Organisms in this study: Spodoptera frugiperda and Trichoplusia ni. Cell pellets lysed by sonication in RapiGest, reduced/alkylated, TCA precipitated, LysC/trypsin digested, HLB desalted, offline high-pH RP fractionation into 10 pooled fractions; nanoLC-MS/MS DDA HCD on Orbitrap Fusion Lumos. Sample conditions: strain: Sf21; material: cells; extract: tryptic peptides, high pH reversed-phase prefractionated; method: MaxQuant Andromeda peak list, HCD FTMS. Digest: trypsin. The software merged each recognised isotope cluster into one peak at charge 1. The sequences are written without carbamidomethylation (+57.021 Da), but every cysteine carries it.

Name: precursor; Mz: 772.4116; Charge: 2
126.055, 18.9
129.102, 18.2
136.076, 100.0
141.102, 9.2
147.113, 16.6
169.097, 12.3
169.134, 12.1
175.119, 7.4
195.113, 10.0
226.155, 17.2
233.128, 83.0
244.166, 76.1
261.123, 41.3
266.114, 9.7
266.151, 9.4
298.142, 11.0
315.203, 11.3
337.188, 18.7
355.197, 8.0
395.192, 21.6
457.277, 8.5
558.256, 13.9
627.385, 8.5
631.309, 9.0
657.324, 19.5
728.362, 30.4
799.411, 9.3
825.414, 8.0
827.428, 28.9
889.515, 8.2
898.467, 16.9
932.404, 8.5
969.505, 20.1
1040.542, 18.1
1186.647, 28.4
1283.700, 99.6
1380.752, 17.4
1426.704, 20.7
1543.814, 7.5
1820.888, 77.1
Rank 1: YPPPAEYVAVAAAPK, 0.99
Modified residues: none | Chemical formula: C74H110N16O20 | Calculated mass: 1542.8082 Da | Cleavages seen: 9 of 14 | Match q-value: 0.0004 | Observed mass: 1542.809 Da | Stretches of unproven order: P4-E6, Y7-V8, A9-V10
Fragment annotation: 147.113 = y1, 244.166 = y2, 315.203 = y3, 457.277 = y5, 627.385 = y7, 889.515 = y9, 1186.647 = y12, 1283.700 = y13, 1380.752 = y14, 261.123 = b2, 129.102 = y1-H2O, 226.155 = y2-H2O, 233.128 = a2, 1543.814 = precursor, 141.102 = int. PA-CO, 169.097 = int. PA, 195.113 = int. PP, 266.151 = int. PPA, 298.142 = int. PAE, 395.192 = int. PPAE, 558.256 = int. PPAEY, 631.309 = int. PAEYVA, 657.324 = int. PPAEYV, 136.076 = immonium Y